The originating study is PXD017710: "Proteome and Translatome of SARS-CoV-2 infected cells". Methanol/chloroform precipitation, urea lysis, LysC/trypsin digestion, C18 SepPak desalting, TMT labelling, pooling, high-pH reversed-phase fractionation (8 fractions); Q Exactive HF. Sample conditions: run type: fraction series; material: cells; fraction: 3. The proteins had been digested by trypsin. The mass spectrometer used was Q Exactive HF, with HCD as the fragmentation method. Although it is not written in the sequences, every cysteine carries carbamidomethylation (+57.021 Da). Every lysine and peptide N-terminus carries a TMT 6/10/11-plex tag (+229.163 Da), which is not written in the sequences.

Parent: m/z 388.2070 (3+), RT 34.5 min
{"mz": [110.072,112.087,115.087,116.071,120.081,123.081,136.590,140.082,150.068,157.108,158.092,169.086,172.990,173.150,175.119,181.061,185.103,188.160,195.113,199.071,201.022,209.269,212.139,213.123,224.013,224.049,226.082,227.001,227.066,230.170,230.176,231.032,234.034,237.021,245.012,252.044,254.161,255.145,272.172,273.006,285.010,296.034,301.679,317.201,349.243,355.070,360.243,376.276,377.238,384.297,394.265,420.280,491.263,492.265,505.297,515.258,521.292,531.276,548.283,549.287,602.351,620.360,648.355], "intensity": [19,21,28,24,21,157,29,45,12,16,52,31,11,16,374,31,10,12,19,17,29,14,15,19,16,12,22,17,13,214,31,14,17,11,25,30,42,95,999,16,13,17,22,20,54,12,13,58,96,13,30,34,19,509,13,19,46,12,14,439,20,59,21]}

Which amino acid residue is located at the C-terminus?
Arginine (R).

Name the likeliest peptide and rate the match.
FDGVQDPR - very high

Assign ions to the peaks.
175.119 = y1 +R | 272.172 = y2 +P | 136.590 = y2^2 | 515.258 = y4 +QD | 377.238 = b1 +F | 492.265 = b2 +D | 549.287 = b3 +G | 648.355 = b4 +V | 157.108 = y1-H2O | 158.092 = y1-NH3 | 254.161 = y2-H2O | 255.145 = y2-NH3 | 531.276 = b3-H2O | 349.243 = a1 | 521.292 = a3 | 620.360 = a4 | 112.087 = imm. R-NH3 | 120.081 = imm. F | 230.170 = cleaved tag